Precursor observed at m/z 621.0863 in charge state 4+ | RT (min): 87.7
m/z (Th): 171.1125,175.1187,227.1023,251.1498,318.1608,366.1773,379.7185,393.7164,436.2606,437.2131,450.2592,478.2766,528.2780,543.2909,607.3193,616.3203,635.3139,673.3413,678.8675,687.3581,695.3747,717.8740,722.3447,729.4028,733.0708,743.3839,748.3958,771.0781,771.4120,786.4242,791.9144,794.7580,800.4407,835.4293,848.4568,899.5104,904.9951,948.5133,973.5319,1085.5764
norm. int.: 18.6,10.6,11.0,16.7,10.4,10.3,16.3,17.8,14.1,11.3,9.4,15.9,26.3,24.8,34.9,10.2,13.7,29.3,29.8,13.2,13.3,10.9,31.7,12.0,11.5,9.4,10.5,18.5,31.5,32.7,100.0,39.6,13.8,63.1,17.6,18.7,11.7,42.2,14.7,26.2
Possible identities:
1. VADIHHLLPETGLHIIDEGFVR: confident, 99%
Chemical formula: C113H177N31O32 | Monoisotopic mass: 2480.3176 Da | Precursor error: -0.6 ppm | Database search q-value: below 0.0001 | Taxon: Paracoccus denitrificans | Order not shown by the fragments: D3-H5, T11-L13, G19-V21
Assignments: 175.1187 is y1 | 478.2766 is y4 | 607.3193 is y5 | 722.3447 is y6 | 835.4293 is y7 | 948.5133 is y8 | 1085.5764 is y9 | 543.2909 is y9^2 | 678.8675 is y12^2 | 743.3839 is y13^2 | 791.9144 is y14^2 | 528.2780 is y14^3 | 848.4568 is y15^2 | 904.9951 is y16^2 | 973.5319 is y17^2 | 771.0781 is y20^3 | 794.7580 is y21^3 | 171.1125 is b2 | 673.3413 is b6 | 786.4242 is b7 | 393.7164 is b7^2 | 899.5104 is b8 | 450.2592 is b8^2 | 227.1023 is internal PE | 251.1498 is internal IH | 366.1773 is internal DIH | 437.2131 is internal ADIH | 635.3139 is internal PETGLH | 771.4120 is y20^3 isotope

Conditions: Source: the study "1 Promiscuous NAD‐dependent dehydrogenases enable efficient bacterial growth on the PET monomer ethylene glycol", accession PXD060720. The sample analysed here came from Paracoccus denitrificans SD1. The sample: material: cells. The digest was prepared with trypsin. Acquired on Orbitrap Exploris 480 with HCD.